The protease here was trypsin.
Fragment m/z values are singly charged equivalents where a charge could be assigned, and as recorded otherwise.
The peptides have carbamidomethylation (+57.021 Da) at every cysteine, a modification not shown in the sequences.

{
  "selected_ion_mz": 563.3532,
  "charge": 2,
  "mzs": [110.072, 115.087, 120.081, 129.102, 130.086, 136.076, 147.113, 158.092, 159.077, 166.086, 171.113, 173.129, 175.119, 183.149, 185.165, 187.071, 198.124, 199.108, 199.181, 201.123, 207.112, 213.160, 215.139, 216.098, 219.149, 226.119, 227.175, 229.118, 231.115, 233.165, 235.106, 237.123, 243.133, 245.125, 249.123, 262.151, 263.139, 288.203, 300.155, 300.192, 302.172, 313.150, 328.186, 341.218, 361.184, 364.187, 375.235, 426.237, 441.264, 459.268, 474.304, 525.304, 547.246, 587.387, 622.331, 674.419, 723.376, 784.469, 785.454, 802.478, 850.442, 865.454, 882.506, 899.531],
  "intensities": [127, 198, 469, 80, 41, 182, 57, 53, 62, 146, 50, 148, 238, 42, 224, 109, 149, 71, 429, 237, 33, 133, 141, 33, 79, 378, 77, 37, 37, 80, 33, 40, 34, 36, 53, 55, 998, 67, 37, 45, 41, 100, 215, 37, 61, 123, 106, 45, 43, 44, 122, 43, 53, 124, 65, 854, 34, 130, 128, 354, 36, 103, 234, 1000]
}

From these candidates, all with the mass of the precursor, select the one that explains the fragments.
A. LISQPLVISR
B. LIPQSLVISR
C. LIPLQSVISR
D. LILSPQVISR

Choose B, LIPQSLVISR. Tally of matched b and y ions: 7 for A, 9 for B, 7 for C and 6 for D.

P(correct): 0.99
Peak identities:
* 175.119 = y1
* 262.151 = y2
* 375.235 = y3
* 474.304 = y4
* 587.387 = y5
* 674.419 = y6
* 802.478 = y7
* 899.531 = y8
* 227.175 = b2
* 158.092 = y1-NH3
* 245.125 = y2-NH3
* 784.469 = y7-H2O
* 785.454 = y7-NH3
* 882.506 = y8-NH3
* 441.264 = y8-H2O^2+
* 199.181 = a2
* 173.129 = int SL-CO
* 185.165 = int LV-CO
* 198.124 = int PQ-CO
* 201.123 = int SL
* 213.160 = int LV
* 216.098 = int QS
* 226.119 = int PQ
* 300.192 = int SLV
* 313.150 = int PQS
* 426.237 = int IPQS
* 525.304 = int PQSLV